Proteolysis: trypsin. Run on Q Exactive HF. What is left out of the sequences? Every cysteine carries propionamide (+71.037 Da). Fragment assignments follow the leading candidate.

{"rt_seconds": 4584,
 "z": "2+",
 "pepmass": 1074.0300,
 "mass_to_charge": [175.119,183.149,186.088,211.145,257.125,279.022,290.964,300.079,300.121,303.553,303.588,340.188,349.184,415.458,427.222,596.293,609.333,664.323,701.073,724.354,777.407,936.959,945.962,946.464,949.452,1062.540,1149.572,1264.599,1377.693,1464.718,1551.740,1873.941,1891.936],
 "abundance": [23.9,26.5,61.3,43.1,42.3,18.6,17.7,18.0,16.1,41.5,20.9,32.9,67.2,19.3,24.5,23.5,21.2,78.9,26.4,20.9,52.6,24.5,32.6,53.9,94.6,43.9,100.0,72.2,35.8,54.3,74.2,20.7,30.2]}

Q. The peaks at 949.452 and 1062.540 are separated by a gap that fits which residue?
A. The step is 113.088; leucine or isoleucine (L/I) has residue mass 113.084 and matches it.

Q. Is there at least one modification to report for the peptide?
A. No, none to report.

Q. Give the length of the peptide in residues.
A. 21 amino acid residues.

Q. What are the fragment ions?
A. 175.12 is y1 | 183.15 is internal PL-CO | 186.09 is b2 | 211.15 is internal PL | 257.13 is b3 | 340.19 is internal PLE | 349.18 is y3 | 596.29 is b6 | 664.32 is y6 | 724.35 is y14-NH3^2 | 777.41 is y7 | 936.96 is y18-H2O^2 | 945.96 is y18^2 | 946.46 is y18^2 13C | 949.45 is y9 | 1062.54 is y10 | 1149.57 is y11 | 1264.60 is y12 | 1377.69 is y13 | 1464.72 is y14 | 1551.74 is y15

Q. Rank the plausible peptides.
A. GQAPLESSLDSLGDISLDSSR (99%)

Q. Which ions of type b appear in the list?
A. b2, b3 and b6.

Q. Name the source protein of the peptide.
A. Nuclear mitotic apparatus protein 1 (NUMA1, A0ABI0P0E9), residues 1780 to 1800.

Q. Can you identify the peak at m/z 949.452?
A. The ion observed at m/z 949.452 is y9. It represents the last 9 residues (GDISLDSSR), charge 1+.